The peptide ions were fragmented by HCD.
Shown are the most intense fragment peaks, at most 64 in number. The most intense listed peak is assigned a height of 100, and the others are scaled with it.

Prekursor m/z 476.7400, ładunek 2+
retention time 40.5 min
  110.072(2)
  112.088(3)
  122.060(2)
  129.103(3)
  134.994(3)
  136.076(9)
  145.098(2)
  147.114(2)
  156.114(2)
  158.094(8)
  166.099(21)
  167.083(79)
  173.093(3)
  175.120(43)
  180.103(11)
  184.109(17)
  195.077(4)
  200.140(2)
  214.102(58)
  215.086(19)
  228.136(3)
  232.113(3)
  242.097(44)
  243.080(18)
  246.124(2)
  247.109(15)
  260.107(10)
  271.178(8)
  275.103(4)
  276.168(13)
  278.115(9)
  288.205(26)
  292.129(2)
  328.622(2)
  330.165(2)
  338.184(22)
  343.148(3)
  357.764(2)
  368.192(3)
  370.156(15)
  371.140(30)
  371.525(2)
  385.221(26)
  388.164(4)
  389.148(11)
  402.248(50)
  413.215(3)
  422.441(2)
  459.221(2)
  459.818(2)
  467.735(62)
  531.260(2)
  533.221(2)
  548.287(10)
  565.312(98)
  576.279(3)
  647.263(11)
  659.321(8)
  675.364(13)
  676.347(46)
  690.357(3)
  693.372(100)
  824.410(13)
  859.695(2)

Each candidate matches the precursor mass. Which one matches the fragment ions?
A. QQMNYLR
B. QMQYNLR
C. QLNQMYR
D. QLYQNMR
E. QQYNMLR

Answer: B

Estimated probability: 99%
Ions assigned: 175.12 [y1+], 288.21 [y2+], 402.25 [y3+], 565.31 [y4+], 693.37 [y5+], 824.41 [y6+], 260.11 [b2+], 388.16 [b3+], 158.09 [y1-NH3+], 271.18 [y2-NH3+], 385.22 [y3-NH3+], 548.29 [y4-NH3+], 676.35 [y5-NH3+], 242.10 [b2-H2O+], 243.08 [b2-NH3+], 370.16 [b3-H2O+], 371.14 [b3-NH3+], 533.22 [b4-H2O+], 647.26 [b5-H2O+], 232.11 [a2+], 467.74 [parent-H2O++], 200.14 [internal NL-CO], 228.14 [internal NL], 278.12 [internal YN], 292.13 [internal QY], 112.09 [R-NH3 immonium], 136.08 [Y immonium]